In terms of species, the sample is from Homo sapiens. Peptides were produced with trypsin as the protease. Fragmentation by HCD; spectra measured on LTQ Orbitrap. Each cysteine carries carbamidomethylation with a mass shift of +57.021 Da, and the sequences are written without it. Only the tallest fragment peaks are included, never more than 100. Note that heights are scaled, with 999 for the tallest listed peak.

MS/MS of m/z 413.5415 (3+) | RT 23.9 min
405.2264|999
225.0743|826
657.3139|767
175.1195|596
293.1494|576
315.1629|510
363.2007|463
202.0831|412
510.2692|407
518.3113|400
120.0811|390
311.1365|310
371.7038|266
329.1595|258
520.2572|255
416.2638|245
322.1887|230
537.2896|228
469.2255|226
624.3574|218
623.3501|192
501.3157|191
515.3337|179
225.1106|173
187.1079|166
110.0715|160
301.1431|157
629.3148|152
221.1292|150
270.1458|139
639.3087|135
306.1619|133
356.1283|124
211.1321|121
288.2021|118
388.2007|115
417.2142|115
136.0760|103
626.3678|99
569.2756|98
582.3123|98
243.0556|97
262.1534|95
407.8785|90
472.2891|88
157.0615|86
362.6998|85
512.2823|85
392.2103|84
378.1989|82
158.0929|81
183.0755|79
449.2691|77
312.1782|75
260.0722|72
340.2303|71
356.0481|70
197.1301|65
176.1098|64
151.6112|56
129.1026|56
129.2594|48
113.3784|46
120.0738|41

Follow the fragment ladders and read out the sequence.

A neutral mass of 1237.603 Da follows from the precursor at m/z 413.5415 with charge 3+.

y ladder from the C-terminus, baseline water + proton = 19.018:
y1 175.1195: +156.1017 = R
y2 322.1887: +147.0692 = F
y3 469.2255: +147.0368 = M(+15.99)
y4 582.3123: +113.0868 = L/I
Subtracting the last y ion from MH+: 656.30 = unidentified residues

For the b series, read from the N-terminus and start from a proton (1.007):
b? 405.2264: +404.2191 = unidentified residues
b? 520.2572: +115.0308 = D
b? 657.3139: +137.0567 = H

Partial sequence: {404.2191}DHLM(ox)FR. Read L as L or I.

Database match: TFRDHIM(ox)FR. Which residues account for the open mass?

The gap of 404.2191 is TFR, calculated 404.217.
Total: 1237.603 Da calculated, 1237.603 Da from the precursor.

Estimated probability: 99%
Ion assignments: 175.1195 y1 | 322.1887 y2 | 469.2255 y3 | 582.3123 y4 | 405.2264 b3 | 520.2572 b4 | 657.3139 b5 | 329.1595 b5^2 | 158.0929 y1-NH3 | 518.3113 y4-CH4SO | 388.2007 b3-NH3 | 639.3087 b5-H2O | 221.1292 a2 | 629.3148 a5 | 392.2103 parent-CH4SO^3 | 110.0715 imm H | 120.0811 imm F